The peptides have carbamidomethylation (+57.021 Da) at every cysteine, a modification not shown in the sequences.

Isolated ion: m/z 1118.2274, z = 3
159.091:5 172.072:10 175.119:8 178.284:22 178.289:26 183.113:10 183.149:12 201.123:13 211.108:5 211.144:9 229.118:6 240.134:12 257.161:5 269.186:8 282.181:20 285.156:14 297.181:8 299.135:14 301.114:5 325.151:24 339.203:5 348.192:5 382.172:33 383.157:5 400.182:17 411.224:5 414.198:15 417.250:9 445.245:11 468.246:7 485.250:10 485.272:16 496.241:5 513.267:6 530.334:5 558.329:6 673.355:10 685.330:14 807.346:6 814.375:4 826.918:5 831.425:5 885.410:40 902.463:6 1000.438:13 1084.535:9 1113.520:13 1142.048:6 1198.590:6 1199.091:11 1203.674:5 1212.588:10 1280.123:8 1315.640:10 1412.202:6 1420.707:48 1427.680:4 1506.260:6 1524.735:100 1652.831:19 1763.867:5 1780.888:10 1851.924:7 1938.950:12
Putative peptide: EVNGLPLAYLDSAASAQKPSQVIDAEAEFYR
Confidence in the match: 0.99
Protein match: Cysteine desulfurase (sufS, Q7ADI4); Location: 18-48; Organism: Escherichia coli; Residues whose order the peaks leave open: E1-V2, N3-G4, P6-L7, S12-A14, S20-Q21, A27-E28, F29-Y30
Peak assignments:
ion	m/z
y1	175.12
y3	485.25
y5	685.33
y6	814.38
y7	885.41
y8	1000.44
y9	1113.52
y10	1212.59
y12	1427.68
y13	1524.74
y14	1652.83
y14++	826.92
y15	1780.89
y16	1851.92
y17	1938.95
y20++	1084.54
y21++	1142.05
y22++	1198.59
y23++	1280.12
y24++	1315.64
y26++	1420.71
b2	229.12
b4	400.18
b5	513.27
y4-NH3++	299.14
y15-NH3	1763.87
y26-NH3++	1412.20
b2-H2O	211.11
b3-H2O	325.15
b4-H2O	382.17
b4-NH3	383.16
b5-NH3	496.24
a2	201.12
a5	485.27
internal-NG	172.07
internal-LP-CO	183.15
internal-LP	211.14
internal-QK	257.16
internal-PLA	282.18
internal-NGL	285.16
internal-LAY	348.19
internal-PLAY	445.25
internal-PLAYL	558.33
internal-PLAYLD	673.36
y22++ isotope	1199.09

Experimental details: Sample organism: Escherichia coli. Recorded for this sample: run type: fraction series; strain: K12; material: affinity pull-down eluate from cell lysate; genotype: SPA-tagged yacL; treatment: anti-FLAG pull-down, bait YacL; extract: sulfo-SDA crosslinked tryptic peptides, peptide size exclusion fraction; fraction: SEC fraction 06. Protein digestion was performed with trypsin. The measurements were made on Orbitrap Fusion Lumos.